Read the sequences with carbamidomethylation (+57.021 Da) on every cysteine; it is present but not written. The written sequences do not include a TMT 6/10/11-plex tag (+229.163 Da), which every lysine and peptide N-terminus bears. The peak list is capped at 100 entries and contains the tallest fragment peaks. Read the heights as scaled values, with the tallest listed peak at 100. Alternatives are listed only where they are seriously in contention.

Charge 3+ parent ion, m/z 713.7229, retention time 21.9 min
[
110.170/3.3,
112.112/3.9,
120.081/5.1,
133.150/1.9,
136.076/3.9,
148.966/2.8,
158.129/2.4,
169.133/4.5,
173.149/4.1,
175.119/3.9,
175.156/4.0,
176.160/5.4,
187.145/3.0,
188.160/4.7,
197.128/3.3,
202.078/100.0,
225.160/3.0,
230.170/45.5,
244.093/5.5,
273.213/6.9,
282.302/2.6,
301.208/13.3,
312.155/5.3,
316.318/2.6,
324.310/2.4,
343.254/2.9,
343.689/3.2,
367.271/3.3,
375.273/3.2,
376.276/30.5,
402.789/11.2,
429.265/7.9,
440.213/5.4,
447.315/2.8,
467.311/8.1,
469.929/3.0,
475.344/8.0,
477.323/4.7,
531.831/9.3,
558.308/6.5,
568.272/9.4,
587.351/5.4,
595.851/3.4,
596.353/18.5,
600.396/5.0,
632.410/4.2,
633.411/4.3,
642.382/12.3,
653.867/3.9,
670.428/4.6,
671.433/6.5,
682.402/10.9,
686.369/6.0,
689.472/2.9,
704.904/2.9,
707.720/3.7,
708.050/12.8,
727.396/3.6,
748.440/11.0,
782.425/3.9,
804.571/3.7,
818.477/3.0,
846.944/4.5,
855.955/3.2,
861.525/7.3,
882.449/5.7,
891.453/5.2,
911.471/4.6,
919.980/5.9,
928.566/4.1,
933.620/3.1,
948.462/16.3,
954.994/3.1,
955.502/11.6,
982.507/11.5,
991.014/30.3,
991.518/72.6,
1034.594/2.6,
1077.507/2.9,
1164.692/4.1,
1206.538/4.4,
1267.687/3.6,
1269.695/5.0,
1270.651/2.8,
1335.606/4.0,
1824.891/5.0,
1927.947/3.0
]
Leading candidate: AQEQFDEEEAKK (confidence 0.99)
Modifications: only the fixed ones | Chemical formula: C85[13C]12H154N19[15N]3O31 | Mass error: +0.2 ppm | Bonds covered: 11 of 11 | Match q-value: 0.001 | Precursor neutral mass: 2138.147 Da
Fragment annotation: 120.081 imm(F) | 230.170 whole tag | 273.213 a1+ | 301.208 b1+ | 367.271 y2++ | 376.276 y1+ | 402.789 y3++ | 429.265 b2+ | 467.311 y4++ | 531.831 y5++ | 558.308 b3+ | 587.351 y6-H2O++ | 596.353 y6++ | 653.867 y7++ | 686.369 b4+ | 707.720 parent-H2O+++ | 708.050 parent-NH3+++ | 727.396 y8++ | 782.425 y9-H2O++ | 804.571 y3+ | 846.944 y10-H2O++ | 855.955 y10++ | 882.449 b11++ | 911.471 y11-NH3++ | 919.980 y11++ | 933.620 y4+ | 948.462 b6+ | 1077.507 b7+ | 1206.538 b8+

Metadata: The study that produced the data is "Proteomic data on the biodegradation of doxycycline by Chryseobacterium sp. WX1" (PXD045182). Organism: Chryseobacterium sp. P567. Recorded for this sample: strain: WX1; material: cells; time: 24 h; medium: doxycycline degradation medium. The peptides result from digestion with trypsin. Instrument and fragmentation method: Orbitrap Exploris 480, HCD.